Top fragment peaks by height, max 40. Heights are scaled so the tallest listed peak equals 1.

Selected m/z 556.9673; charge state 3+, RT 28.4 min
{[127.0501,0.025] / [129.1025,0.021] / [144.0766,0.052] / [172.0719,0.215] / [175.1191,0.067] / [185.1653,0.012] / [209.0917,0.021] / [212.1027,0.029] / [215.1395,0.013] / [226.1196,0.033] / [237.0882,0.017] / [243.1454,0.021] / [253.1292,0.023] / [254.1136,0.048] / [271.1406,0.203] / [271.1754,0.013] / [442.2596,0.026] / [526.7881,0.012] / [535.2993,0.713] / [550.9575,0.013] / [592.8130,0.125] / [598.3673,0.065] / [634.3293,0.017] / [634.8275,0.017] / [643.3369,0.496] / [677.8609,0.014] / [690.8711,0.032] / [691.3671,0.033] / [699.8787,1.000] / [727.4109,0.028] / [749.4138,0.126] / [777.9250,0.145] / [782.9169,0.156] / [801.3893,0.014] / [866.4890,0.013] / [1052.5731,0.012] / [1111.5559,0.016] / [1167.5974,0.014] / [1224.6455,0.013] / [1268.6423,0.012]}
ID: NGVITDWREPNVIR (99%)
Chemical formula: C73H117N23O22 | Theoretical neutral mass: 1667.8744 Da | Precursor mass error: +3.4 ppm | Intensity explained: 91% | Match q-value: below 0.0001 | From protein: Kynureninase (kynU, F0RAN9) | Protein's organism: Cellulophaga lytica | Precursor neutral mass: 1667.880 Da | Order not fixed by the main ion series: P10-I13
Labelled peaks: a2 at 144.0766; b2 at 172.0719; y1 at 175.1191; int(PN) at 212.1027; int(IT) at 215.1395; a3 at 243.1454; b3-H2O at 253.1292; b3-NH3 at 254.1136; b3 at 271.1406; y2-NH3 at 271.1754; y7^2+ at 442.2596; y8-NH3^2+ at 526.7881; y8^2+ at 535.2993; p-H2O^3+ at 550.9575; y9^2+ at 592.8130; y5 at 598.3673; y10-H2O^2+ at 634.3293; y10-NH3^2+ at 634.8275; y10^2+ at 643.3369; y11-H2O^2+ at 690.8711; y11-NH3^2+ at 691.3671; y11^2+ at 699.8787; y6 at 727.4109; y12^2+ at 749.4138; y13^2+ at 777.9250; y7-NH3 at 866.4890; y8-NH3 at 1052.5731; y9-NH3 at 1167.5974; y10-NH3 at 1268.6423

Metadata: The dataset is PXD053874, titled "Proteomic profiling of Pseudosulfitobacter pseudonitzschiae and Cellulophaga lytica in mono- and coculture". Species listed for the study: Cellulophaga lytica and Pseudosulfitobacter pseudonitzschiae. Recorded for this sample: material: cells from agar colonies; medium: RMAR agar (1.2% agar). Digestion protease: trypsin. The peptide ions were fragmented by HCD; the mass spectrometer was Orbitrap Exploris 480.